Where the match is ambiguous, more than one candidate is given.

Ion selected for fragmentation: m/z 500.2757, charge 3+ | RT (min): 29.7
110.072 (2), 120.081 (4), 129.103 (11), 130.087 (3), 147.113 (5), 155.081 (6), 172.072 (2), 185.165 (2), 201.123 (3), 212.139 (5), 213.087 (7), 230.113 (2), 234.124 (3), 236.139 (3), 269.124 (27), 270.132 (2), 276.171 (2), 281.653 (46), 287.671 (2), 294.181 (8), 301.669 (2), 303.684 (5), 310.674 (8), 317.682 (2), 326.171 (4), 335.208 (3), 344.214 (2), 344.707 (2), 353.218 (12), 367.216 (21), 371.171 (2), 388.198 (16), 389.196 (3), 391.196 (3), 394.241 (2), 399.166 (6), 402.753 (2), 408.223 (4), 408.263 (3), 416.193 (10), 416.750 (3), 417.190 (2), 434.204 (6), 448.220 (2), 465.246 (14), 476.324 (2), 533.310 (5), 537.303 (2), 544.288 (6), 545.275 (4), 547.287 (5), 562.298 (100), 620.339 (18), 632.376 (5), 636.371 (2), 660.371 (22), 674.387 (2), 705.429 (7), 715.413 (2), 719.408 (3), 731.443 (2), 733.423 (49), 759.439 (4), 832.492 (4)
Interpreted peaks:
| m/z | ion |
|---|---|
| 562.298 | y5 |
| 281.653 | y5^2 |
| 269.124 | int. PGN |
| 620.339 | y11^2 |
| 465.246 | y4 |
| 129.103 | y1-H2O |
| 416.193 | int. PGNF |
| 294.181 | y2 |
| 155.081 | int. PG |
| 147.113 | y1 |
| 545.275 | y5-NH3 |
| 408.223 | y3 |
| 120.081 | imm. F |
| 130.087 | y1-NH3 |
| 391.196 | y3-NH3 |
| 448.220 | y4-NH3 |
| 276.171 | y2-H2O |
| 172.072 | int. GN |
Proposed peptide: MKPVPD(cam)LVPGNFK
Confidence in the match: tentative, 45%
Runners-up: (cam)-MKPVPDLVPGNFK, doubtful, 20%
Positional isomers that this scan does not fully resolve.
Neutral mass: 1497.805 Da

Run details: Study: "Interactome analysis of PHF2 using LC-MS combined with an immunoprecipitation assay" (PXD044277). Organism(s): Homo sapiens. Recorded for this sample: strain: HepG2; material: cells; genotype: overexpression of Flag/SBP-tagged PHF2; extract: anti-Flag affinity pull-down; treatment: bait: Flag/SBP-PHF2. Digestion of the proteins employed trypsin. MS2 spectra: HCD, acquired on Q Exactive.